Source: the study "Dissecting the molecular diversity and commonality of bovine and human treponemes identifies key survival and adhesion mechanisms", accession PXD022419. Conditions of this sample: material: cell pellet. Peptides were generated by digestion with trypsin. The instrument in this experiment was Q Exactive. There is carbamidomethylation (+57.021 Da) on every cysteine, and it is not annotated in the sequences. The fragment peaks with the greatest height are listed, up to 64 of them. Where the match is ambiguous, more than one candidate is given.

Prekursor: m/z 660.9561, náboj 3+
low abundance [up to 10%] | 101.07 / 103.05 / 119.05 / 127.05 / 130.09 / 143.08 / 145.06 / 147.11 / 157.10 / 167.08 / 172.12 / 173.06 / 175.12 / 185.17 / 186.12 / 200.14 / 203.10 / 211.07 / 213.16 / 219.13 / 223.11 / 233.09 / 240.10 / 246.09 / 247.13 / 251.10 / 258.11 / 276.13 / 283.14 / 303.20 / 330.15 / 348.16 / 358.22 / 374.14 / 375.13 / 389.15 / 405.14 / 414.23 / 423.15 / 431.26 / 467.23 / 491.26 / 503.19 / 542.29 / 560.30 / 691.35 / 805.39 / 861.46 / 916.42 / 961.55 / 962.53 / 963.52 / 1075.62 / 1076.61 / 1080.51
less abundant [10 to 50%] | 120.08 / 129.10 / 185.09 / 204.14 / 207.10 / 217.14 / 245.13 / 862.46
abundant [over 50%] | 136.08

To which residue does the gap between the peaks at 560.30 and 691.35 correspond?
The spacing of 131.05 matches methionine (M), whose residue mass is 131.04.

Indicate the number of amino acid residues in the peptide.
17 amino acid residues.

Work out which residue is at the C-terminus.
K, that is, lysine.

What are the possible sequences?
GDYSMPSYFQNMEQVGK (almost certain)

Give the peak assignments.
101.07,imm. Q
120.08,imm. F
129.10,y1-H2O
130.09,y1-NH3
136.08,imm. Y
145.06,a2
147.11,y1
157.10,internal-VG
167.08,internal-PS-H2O
173.06,b2
185.09,internal-PS
186.12,y2-H2O
204.14,y2
223.11,internal-YS-CO
233.09,internal-YS-H2O
240.10,internal-EQ-H2O
246.09,internal-NM
251.10,internal-YS
258.11,internal-EQ
276.13,internal-FQ
303.20,y3
330.15,internal-PSY-H2O
348.16,internal-PSY
375.13,internal-NME
389.15,internal-MEQ
405.14,b4-H2O
414.23,y4-NH3
423.15,b4
431.26,y4
467.23,y8++
503.19,internal-QNME
542.29,y5-H2O
560.30,y5
691.35,y6
805.39,y7
916.42,y8-NH3
1080.51,y9

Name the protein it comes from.
Glutaconyl-CoA decarboxylase subunit alpha (HMPREF9195_01433, A0AA87TER5, Treponema medium), residues 2 to 18.

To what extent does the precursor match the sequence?
Calculated m/z 660.9537 implies an error of +3.6 ppm.